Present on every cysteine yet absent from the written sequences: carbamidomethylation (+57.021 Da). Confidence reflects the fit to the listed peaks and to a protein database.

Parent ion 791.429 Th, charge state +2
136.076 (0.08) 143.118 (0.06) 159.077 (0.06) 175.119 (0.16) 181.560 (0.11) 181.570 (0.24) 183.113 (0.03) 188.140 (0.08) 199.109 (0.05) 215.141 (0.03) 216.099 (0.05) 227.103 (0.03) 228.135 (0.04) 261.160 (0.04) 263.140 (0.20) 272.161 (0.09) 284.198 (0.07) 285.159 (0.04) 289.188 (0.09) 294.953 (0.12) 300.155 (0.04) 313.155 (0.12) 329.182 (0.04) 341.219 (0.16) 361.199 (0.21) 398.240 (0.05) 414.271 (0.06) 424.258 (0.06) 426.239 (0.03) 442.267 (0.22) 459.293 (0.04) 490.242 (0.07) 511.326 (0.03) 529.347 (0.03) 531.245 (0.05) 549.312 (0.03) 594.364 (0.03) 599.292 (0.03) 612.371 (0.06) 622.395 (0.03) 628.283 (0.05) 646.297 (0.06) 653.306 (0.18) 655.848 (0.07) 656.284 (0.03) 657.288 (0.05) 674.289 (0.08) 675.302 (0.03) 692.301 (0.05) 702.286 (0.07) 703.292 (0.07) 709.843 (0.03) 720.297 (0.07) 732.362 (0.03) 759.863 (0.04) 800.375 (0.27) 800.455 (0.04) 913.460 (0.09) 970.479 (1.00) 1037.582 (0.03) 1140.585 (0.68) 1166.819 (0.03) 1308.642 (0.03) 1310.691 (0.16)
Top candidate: TGLK(ac)K(ac)GLFYEWR (90%)
Mods: acetylation on K4 and acetylation on K5; Formula: C76H112N18O19; Calculated mass: 1580.8351 Da; Intensity explained: 64%; Backbone bonds with an ion: 10 of 11; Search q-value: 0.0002; Source protein: 3-isopropylmalate dehydratase (LEU1, P07264); Taxon: Saccharomyces cerevisiae; Precursor neutral mass: 1580.843 Da
What each peak is: 136.076 imm. Y; 143.118 imm. K(ac); 159.077 b2; 175.119 y1; 228.135 internal K(ac)G; 261.160 internal LF; 272.161 b3; 284.198 internal LK(ac); 341.219 internal K(ac)K(ac); 361.199 y2; 398.240 internal K(ac)K(ac)G; 414.271 a4; 424.258 b4-H2O; 442.267 b4; 490.242 y3; 511.326 internal GLK(ac)K(ac); 594.364 b5-H2O; 612.371 b5; 653.306 y4; 655.848 y9++; 800.375 y5; 913.460 y6; 970.479 y7; 1140.585 y8; 1310.691 y9

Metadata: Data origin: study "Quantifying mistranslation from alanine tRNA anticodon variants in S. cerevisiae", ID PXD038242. The sample comes from Saccharomyces cerevisiae. The sample: material: cells; medium: medium lacking leucine and uracil. Enzymatic digestion was performed using trypsin. Instrument used: Orbitrap Eclipse. Fragmentation used: HCD.